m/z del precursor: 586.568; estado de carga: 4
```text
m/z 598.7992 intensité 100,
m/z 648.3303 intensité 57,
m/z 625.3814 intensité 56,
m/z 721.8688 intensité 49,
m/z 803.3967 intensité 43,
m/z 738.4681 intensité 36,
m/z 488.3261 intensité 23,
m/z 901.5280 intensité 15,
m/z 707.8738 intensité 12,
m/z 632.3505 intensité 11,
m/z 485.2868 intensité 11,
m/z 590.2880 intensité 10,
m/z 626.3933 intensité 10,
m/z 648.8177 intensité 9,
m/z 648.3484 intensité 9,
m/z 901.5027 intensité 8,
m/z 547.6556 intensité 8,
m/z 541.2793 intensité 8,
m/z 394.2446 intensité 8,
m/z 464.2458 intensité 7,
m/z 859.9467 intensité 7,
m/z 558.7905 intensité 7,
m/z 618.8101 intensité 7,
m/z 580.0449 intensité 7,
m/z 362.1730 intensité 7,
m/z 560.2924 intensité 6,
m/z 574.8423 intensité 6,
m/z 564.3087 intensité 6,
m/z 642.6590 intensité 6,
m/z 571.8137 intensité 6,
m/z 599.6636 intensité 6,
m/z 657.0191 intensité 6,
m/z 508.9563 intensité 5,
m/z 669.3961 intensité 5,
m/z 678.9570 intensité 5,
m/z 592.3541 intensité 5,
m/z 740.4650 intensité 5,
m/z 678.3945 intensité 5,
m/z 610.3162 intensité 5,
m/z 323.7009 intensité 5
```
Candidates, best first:
1. RPPGREAYPGDVFYLHSRLL | 90%
Chemical formula: C108H163N31O28; Matched intensity: 69%; Bonds covered: 8 of 19; Source protein: ATP synthase F(1) complex subunit alpha, mitochondrial (Atp5f1a, Q03265)
Labelled peaks: 362.1730 internal-DVF, 464.2458 b_8++, 488.3261 y_4, 541.2793 b_10++, 590.2880 b_11-NH3++, 598.7992 b_11++, 625.3814 y_5, 648.3303 b_12++, 721.8688 b_13++, 738.4681 y_6, 803.3967 b_14++, 859.9467 b_15++, 901.5280 y_7

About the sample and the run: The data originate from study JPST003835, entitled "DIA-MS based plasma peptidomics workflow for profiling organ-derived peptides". The specimen is from Mus musculus. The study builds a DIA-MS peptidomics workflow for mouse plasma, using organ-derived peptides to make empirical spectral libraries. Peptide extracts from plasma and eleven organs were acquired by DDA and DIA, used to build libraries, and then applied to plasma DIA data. Sample conditions: material: liver; extract: endogenous peptide extract. A protease was not used on the sample before the peptides were measured. Analysis was carried out on timsTOF HT.